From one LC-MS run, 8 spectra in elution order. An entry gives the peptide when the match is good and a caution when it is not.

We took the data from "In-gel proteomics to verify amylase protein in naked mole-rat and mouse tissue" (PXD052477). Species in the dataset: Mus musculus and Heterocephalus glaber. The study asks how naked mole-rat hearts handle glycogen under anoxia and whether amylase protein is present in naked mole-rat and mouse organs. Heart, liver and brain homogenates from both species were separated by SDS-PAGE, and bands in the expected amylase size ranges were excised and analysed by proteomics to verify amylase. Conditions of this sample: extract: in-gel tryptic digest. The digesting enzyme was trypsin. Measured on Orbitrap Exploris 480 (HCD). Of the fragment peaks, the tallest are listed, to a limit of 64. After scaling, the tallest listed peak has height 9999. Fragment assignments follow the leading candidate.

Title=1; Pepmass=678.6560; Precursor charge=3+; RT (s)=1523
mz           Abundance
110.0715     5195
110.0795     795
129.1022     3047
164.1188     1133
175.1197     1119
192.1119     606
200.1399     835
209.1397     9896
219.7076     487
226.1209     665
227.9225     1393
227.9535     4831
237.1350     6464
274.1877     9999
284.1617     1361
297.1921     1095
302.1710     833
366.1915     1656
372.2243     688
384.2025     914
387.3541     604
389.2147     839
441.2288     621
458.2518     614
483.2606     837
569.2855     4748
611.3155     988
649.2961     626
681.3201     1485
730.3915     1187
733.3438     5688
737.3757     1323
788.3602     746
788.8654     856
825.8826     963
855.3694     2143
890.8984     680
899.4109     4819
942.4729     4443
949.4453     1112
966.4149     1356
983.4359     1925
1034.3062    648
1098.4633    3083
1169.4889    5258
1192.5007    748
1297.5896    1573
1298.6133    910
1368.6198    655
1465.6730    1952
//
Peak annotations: y2 274.1877; a2 209.1397; b2 237.1350; y12(2+) 733.3438; y9 1169.4889; immonium H 110.0715; y15(2+) 899.4109; b5 569.2855; y8 1098.4633; y6 855.3694; y12 1465.6730; y7 983.4359; b3-H2O 366.1915; y10 1297.5896; y5 681.3201; b7 737.3757; y1 175.1197; int(PAK) 297.1921; int(PAKADQ) 611.3155; y14(2+) 825.8826; b3 384.2025; y13-NH3(2+) 788.8654; y3 389.2147; int(PAKAD) 483.2606; int(AK) 200.1399; y13-H2O(2+) 788.3602; y15-NH3(2+) 890.8984; int(QP) 226.1209; y11 1368.6198; y10(2+) 649.2961; b4 441.2288
Top hit: HVFGQPAKADQC(+71.04)YEDVR
ID confidence: 90%
Chemical formula: C88H132N26O28S
Precursor mass error: +1.8 ppm
Share of listed intensity explained: 75%
Bond coverage: 14 of 16
Neutral mass: 2032.946 Da

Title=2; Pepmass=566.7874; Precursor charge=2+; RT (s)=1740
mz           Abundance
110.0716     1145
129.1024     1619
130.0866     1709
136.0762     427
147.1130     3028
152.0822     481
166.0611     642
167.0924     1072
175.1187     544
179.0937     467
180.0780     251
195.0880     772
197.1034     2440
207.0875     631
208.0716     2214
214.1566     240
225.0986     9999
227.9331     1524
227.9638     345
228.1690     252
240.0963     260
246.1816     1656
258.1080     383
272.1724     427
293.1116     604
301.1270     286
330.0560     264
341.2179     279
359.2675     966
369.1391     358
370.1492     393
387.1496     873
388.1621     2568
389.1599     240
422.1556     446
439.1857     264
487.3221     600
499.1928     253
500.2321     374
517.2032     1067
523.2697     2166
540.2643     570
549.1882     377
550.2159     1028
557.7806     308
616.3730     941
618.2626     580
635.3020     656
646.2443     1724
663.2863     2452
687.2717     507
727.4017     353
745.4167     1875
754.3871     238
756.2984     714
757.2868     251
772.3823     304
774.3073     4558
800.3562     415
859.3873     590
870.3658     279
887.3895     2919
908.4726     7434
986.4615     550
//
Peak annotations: b2 225.0986; y7 908.4726; b6 774.3073; y1 147.1130; b7 887.3895; b3 388.1621; a2 197.1034; y8(2+) 523.2697; y6 745.4167; b5 646.2443; y1-NH3 130.0866; y2 246.1816; y1-H2O 129.1024; immonium H 110.0716; b4 517.2032; int(YEEQ) 550.2159; y3 359.2675; y5 616.3730; int(EEQ) 387.1496; b6-H2O 756.2984; b2-H2O 207.0875; int(YE) 293.1116; y4 487.3221; b8 986.4615; int(YEE) 422.1556; immonium Y 136.0762; b3-H2O 370.1492; int(EQ) 258.1080; int(EEQL) 500.2321; int(EEQ-H2O) 369.1391; y6-H2O 727.4017; p-H2O(2+) 557.7806; b7-NH3 870.3658; int(QLV) 341.2179; int(EQ-H2O) 240.0963; b4-H2O 499.1928; y2-H2O 228.1690; b6-NH3 757.2868
Top hit: SHYEEQLVK
ID confidence: 99%
Chemical formula: C50H77N13O17
Precursor mass error: +3.7 ppm
Share of listed intensity explained: 77%
Bond coverage: 8 of 8
Neutral mass: 1131.560 Da
Specificity: one end was not made by the enzyme

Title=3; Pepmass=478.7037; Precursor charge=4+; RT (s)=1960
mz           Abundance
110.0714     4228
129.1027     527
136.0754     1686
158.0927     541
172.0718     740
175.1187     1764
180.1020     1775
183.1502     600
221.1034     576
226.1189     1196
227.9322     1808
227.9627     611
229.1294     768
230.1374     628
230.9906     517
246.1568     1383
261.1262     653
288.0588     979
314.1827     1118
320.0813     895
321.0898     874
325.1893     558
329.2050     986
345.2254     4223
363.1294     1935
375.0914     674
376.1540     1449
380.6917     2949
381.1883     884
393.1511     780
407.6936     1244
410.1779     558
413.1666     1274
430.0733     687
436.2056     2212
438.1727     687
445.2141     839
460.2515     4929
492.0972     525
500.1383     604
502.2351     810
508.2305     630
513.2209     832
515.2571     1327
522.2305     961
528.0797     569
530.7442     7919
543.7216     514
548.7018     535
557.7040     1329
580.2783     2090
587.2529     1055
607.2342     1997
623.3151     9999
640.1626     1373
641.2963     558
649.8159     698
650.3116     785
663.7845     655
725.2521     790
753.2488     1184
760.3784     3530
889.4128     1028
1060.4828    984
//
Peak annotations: y5 623.3151; y9(2+) 530.7442; y4 460.2515; immonium H 110.0714; y3 345.2254; y6 760.3784; y6(2+) 380.6917; y7-H2O(2+) 436.2056; y10(2+) 580.2783; y1 175.1187; immonium Y 136.0754; y2 246.1568; b5 640.1626; b6 753.2488; y7 889.4128; y9 1060.4828; y9-NH3(2+) 522.2305; y7(2+) 445.2141; y8(2+) 502.2351; a6 725.2521; y2-NH3 229.1294; int(GN) 172.0718; int(GNEH) 438.1727; b2 261.1262; int(PNI) 325.1893; y1-NH3 158.0927
Top hit: IM(+15.99)DPNIVGNEHYDVAR plus an iron(III) ion in place of three protons (+52.911 Da), site not determined
ID confidence: 90%
Neutral mass: 1910.786 Da

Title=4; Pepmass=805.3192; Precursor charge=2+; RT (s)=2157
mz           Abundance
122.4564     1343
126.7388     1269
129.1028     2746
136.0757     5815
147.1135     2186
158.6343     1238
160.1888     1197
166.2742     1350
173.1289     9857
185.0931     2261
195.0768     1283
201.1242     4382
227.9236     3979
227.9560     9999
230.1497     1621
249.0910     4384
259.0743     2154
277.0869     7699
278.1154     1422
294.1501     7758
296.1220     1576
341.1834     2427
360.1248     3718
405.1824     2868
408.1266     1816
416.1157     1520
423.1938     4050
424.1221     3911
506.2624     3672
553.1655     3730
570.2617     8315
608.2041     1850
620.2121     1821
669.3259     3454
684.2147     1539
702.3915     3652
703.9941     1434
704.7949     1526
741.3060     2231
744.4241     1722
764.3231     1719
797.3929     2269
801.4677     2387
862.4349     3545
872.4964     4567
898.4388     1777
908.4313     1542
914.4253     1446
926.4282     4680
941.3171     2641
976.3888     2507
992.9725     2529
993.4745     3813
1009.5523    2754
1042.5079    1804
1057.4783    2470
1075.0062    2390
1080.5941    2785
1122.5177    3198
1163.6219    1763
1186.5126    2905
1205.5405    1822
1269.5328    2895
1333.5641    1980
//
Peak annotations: y4 570.2617; y2 294.1501; y7 926.4282; y3 423.1938; b3 424.1221; y8-CH4SO 993.4745; b4 553.1655; y4-CH4SO 506.2624; y7-CH4SO 862.4349; y5 669.3259; y9-CH4SO 1122.5177; y9 1186.5126; y3-H2O 405.1824; y1-H2O 129.1028; b7 941.3171; y8 1057.4783; y6 797.3929; y1 147.1135; y2-CH4SO 230.1497; y7-H2O 908.4313; b5 684.2147
Top hit: MEM(+31.99)EMEQVFEM(+15.99)K
ID confidence: 60%
Competing matches: M(+31.99)EMEMEQVFEM(+15.99)K, probability 30%
The peaks do not settle the modification site.
Neutral mass: 1608.624 Da

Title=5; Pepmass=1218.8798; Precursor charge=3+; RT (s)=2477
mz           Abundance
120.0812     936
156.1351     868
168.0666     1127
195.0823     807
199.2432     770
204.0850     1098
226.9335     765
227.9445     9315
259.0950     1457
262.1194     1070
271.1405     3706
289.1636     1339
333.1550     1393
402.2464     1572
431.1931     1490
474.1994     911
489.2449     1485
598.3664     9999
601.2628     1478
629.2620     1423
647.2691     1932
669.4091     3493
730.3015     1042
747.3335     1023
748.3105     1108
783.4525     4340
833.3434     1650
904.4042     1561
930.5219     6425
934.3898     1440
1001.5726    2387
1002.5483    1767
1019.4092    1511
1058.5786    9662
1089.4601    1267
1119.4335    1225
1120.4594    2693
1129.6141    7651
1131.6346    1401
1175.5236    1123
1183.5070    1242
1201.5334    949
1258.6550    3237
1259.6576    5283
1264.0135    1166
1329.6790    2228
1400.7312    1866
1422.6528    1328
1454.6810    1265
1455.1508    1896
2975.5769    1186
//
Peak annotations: y5 598.3664; y10 1058.5786; y11 1129.6141; y8 930.5219; y12 13C 1259.6576; y7 783.4525; b3 271.1405; y6 669.4091; y12 1258.6550; y9 1001.5726; y13 1329.6790; y14 1400.7312; y3 402.2464; b5 489.2449; b6-NH3 601.2628; int(EE) 259.0950; int(NFA) 333.1550; y2 289.1636; int(NF) 262.1194; b7-NH3 730.3015; b7 747.3335; y23-NH3(2+) 1201.5334; immonium F 120.0812
Top hit: GVNFAEEPM(+15.99)RSDSENGEEEEAAEAGAFNAPVINR with an M+2 precursor
ID confidence: 80%
Competing matches: GVNFAEEPM(+15.99)RSDSEN(+0.98)GEEEEAAEAGAFNAPVINR with an M+1 precursor, probability 5%
Deamidation and a 13C precursor both add about 1 Da.
Neutral mass: 3653.618 Da (M+2 peak)

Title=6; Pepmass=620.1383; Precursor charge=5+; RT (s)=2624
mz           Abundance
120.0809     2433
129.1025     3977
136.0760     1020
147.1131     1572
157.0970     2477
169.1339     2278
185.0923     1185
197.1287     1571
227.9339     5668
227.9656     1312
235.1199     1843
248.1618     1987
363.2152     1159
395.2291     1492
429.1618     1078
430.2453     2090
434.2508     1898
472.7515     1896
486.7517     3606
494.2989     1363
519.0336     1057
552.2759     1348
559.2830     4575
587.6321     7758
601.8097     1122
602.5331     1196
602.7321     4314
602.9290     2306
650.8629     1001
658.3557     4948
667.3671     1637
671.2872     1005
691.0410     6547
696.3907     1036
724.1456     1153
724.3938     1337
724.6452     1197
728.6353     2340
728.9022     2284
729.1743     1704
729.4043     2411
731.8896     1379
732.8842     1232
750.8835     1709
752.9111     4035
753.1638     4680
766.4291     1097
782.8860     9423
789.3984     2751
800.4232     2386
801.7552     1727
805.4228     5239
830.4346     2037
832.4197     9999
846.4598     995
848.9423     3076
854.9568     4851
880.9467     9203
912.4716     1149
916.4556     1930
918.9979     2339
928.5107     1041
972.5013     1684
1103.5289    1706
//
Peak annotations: y18(3+) 691.0410; y14(2+) 805.4228; y12-H2O(2+) 658.3557; y15(2+) 854.9568; y26(5+) 13C 602.7321; y1-H2O 129.1025; a2 157.0970; immonium F 120.0809; y16(2+) 918.9979; y26(5+) 13C2 602.9290; b22(3+) 830.4346; y2 248.1618; y12(2+) 667.3671; y1 147.1131; y3 395.2291; y13(2+) 731.8896; y4 494.2989; y26(5+) 602.5331; b2 185.0923; int(PHK) 363.2152; b8 912.4716; y20(3+) 766.4291; b4 429.1618; b6 671.2872
Top hit: SPEDLEKLLPHKVFEGNRPTNSIVFTK with an M+1 precursor
ID confidence: 99%
Chemical formula: C140H223N37O42
Share of listed intensity explained: 35%
Bond coverage: 17 of 26
Neutral mass: 3095.655 Da (M+1 peak)

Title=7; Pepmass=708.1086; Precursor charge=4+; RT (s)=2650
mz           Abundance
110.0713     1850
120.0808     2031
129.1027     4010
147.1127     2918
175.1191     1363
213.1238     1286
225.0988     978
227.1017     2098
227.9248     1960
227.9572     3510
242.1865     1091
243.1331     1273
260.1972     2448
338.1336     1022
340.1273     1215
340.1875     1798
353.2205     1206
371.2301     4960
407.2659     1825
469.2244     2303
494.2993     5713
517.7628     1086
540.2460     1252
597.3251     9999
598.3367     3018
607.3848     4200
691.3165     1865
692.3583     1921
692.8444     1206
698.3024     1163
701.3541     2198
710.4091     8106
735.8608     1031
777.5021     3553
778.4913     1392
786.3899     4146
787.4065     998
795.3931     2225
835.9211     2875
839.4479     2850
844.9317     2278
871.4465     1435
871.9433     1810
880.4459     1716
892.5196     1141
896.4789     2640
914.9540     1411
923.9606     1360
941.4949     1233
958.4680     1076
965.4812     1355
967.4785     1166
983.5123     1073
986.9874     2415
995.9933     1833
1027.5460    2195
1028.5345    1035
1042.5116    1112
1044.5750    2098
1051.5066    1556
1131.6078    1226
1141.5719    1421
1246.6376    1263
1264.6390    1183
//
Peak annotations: b5 597.3251; b6 710.4091; y4 494.2993; b3 371.2301; y5 607.3848; y15-H2O(2+) 786.3899; y1-H2O 129.1027; y1 147.1127; y16-H2O(2+) 835.9211; b7 839.4479; b8 896.4789; y2 260.1972; y20-H2O(2+) 986.9874; y16(2+) 844.9317; y15(2+) 795.3931; y13(2+) 701.3541; int(EP) 227.1017; y10-H2O 1044.5750; immonium F 120.0808; y13-H2O(2+) 692.3583; immonium H 110.0713; y20(2+) 995.9933; y3 407.2659; y17-NH3(2+) 871.9433; int(IEP) 340.1875; y17(2+) 880.4459; y21-H2O(2+) 1051.5066; y17-H2O(2+) 871.4465; b11 1141.5719; y18-H2O(2+) 914.9540; y18(2+) 923.9606; b9-H2O 965.4812; int(IE) 243.1331; y12-H2O 1246.6376; y11-H2O 1131.6078; int(SHD) 340.1273; b3-H2O 353.2205; y13-NH3(2+) 692.8444; y12 1264.6390; y19(2+) 967.4785; b2 242.1865; y19-H2O(2+) 958.4680; b9 983.5123; y14-H2O(2+) 735.8608; int(SH) 225.0988
Top hit: KIEPELEGSSAVTSHDSSTN(-17.03)GLISFIK
ID confidence: 70%
Neutral mass: 2828.405 Da

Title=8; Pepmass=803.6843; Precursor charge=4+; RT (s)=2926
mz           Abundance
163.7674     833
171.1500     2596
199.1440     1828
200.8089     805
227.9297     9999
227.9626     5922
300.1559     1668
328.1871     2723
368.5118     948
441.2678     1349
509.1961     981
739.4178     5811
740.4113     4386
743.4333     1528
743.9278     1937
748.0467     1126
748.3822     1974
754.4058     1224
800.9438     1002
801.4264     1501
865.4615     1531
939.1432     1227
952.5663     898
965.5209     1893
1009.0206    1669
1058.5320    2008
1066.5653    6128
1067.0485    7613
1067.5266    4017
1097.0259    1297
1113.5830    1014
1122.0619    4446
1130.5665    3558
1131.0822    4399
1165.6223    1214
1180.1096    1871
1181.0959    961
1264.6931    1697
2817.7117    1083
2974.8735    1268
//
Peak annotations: y18(2+) 1066.5653; y19-NH3(2+) 1122.0619; b7 740.4113; y19(2+) 1130.5665; b3 328.1871; a2 171.1500; y16(2+) 965.5209; y20(2+) 1180.1096; b2 199.1440; b12-H2O 1264.6931; y17(2+) 1009.0206; int(LAD) 300.1559; y14(2+) 865.4615; y12(2+) 743.4333; b4 441.2678; y13(2+) 800.9438; b9 952.5663
Top hit: VVELLADIVQN(+0.98)SSLEDSQIEKERDVILR
ID confidence: 50%
Competing matches: VVELLADIVQ(+0.98)NSSLEDSQIEKERDVILR, probability 40%
The peaks do not settle the modification site.
Neutral mass: 3210.708 Da